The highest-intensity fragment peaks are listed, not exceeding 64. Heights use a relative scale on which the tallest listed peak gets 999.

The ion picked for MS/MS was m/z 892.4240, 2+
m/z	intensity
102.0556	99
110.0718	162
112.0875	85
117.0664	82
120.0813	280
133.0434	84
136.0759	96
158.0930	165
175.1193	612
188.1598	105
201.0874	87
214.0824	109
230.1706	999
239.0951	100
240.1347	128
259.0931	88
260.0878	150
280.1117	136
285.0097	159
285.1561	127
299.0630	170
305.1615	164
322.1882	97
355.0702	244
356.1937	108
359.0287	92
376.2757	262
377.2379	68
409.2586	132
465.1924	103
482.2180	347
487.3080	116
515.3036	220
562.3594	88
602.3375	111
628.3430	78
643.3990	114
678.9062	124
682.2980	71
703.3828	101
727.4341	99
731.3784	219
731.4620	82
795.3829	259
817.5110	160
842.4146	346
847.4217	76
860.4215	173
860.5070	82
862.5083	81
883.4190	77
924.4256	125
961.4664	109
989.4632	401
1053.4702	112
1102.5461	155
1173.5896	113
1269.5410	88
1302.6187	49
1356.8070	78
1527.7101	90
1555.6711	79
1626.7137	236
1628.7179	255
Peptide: [TMT6plex]-GK[Succinyl]SEEELAEC[Carbamidomethyl]FR, probability 0.90
Elemental formula: C72[13C]4H119N18[15N]O28S
Monoisotopic mass: 1782.8297 Da
Bonds covered: 10 of 11
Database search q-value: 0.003
Organism: Mus musculus
Assignments: {"175.1193": "y1", "322.1882": "y2", "482.2180": "y3", "682.2980": "y5", "795.3829": "y6", "924.4256": "y7", "1053.4702": "y8", "1269.5410": "y10", "515.3036": "b2", "602.3375": "b3", "731.3784": "b4", "860.4215": "b5", "989.4632": "b6", "1102.5461": "b7", "1173.5896": "b8", "1302.6187": "b9", "158.0930": "y1-NH3", "305.1615": "y2-NH3", "465.1924": "y3-NH3", "842.4146": "b5-H2O", "487.3080": "a2", "703.3828": "a4", "961.4664": "a6", "883.4190": "prec-H2O(2+)", "201.0874": "internal-AE", "259.0931": "internal-EE", "102.0556": "immonium E", "112.0875": "immonium R-NH3", "120.0813": "immonium F", "133.0434": "immonium C(cam)", "230.1706": "cleaved tag"}

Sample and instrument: Sample source (organism): Mus musculus. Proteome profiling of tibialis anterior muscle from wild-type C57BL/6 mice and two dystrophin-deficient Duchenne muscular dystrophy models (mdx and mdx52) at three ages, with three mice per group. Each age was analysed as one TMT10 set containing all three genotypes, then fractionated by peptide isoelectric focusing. Conditions of this sample: strain: C57BL/6 background; material: tibialis anterior muscle; health: mixed: healthy and Duchenne muscular dystrophy models; time: 80 weeks of age; multiplexed genotypes: wild type, mdx, mdx52 (3 mice each); fraction: IEF fraction 27. enzyme=trypsin. Spectra were acquired by HCD fragmentation; the instrument was Q Exactive.